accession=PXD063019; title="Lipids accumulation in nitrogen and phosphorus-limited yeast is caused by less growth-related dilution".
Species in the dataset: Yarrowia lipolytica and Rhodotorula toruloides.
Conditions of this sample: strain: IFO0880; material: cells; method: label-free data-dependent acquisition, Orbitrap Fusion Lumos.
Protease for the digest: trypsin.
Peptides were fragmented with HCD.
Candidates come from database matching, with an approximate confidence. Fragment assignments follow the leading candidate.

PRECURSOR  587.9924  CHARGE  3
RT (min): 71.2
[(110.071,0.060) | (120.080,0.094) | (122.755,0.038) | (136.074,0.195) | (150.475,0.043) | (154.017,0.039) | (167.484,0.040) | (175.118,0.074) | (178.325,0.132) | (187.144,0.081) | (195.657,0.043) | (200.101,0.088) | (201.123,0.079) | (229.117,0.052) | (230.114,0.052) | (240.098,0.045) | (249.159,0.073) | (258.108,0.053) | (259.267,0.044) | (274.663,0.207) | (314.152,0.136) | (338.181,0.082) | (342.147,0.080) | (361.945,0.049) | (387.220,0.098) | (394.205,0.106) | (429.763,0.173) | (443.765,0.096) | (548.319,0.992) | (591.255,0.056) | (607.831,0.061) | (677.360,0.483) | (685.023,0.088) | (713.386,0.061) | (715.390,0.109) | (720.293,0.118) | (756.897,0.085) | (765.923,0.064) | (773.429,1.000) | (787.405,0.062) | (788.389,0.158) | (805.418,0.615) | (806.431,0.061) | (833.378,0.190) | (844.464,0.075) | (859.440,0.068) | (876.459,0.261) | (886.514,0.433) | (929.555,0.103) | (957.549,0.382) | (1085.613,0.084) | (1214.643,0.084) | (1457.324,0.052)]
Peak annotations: 175.118 is y1; 338.181 is y2; 548.319 is y4; 274.663 is y4 2+; 677.360 is y5; 805.418 is y6; 876.459 is y7; 773.429 is b7; 387.220 is b7 2+; 886.514 is b8; 443.765 is b8 2+; 957.549 is b9; 1085.613 is b10; 1214.643 is b11; 607.831 is b11 2+; 787.405 is y6-H2O; 788.389 is y6-NH3; 394.205 is y6-H2O 2+; 929.555 is a9; 200.101 is int(AQ); 201.123 is int(DL-CO); 229.117 is int(DL); 230.114 is int(QE-CO); 240.098 is int(QE-H2O); 258.108 is int(QE); 120.080 is Imm-F; 136.074 is Imm-Y
Proposed peptide: FRLLGADLAQEPIYR
ID confidence: 99%
Not ruled out: none
Modifications: none; Elemental formula: C81H128N22O22; Mass error: -1.1 ppm; Share of listed intensity explained: 75%